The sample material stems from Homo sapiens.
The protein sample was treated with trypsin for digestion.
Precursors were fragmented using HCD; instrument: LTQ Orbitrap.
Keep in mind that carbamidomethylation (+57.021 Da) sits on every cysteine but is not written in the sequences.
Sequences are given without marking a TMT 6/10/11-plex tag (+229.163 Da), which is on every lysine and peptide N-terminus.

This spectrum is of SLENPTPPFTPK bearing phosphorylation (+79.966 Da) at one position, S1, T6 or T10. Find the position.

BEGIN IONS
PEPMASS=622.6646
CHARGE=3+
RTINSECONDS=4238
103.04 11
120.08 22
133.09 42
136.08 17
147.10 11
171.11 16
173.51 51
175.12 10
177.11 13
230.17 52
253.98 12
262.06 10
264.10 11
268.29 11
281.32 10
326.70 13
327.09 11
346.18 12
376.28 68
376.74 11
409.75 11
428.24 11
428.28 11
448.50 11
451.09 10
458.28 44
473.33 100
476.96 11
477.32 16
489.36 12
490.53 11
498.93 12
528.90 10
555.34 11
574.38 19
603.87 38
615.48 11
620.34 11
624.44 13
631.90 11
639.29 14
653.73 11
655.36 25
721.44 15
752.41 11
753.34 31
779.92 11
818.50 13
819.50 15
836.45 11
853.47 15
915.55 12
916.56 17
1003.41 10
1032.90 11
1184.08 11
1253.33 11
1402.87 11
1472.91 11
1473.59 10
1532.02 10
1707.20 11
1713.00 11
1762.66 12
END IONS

The signal assigned to b3+ at 639.29 and b4+ at 753.34 is compatible with S1 and not with T6. Looking at y6++ at 458.28, y3+ at 574.38 and b4+ at 753.34, the match is with S1, not with T10. The location is S1: S[+79.9663]LENPTPPFTPK.

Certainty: confident
Peaks accounted for:
  473.33 y2+
  376.28 y1+
  230.17 tag ion
  458.28 y6++
  753.34 b4+
  655.36 b4-H3PO4+
  120.08 imm F
  574.38 y3+
  721.44 y4+
  853.47 b6-H3PO4+
  639.29 b3+
  818.50 y5+
  915.55 y6+
  346.18 int. PFT
  409.75 y5++
  752.41 b5-H3PO4+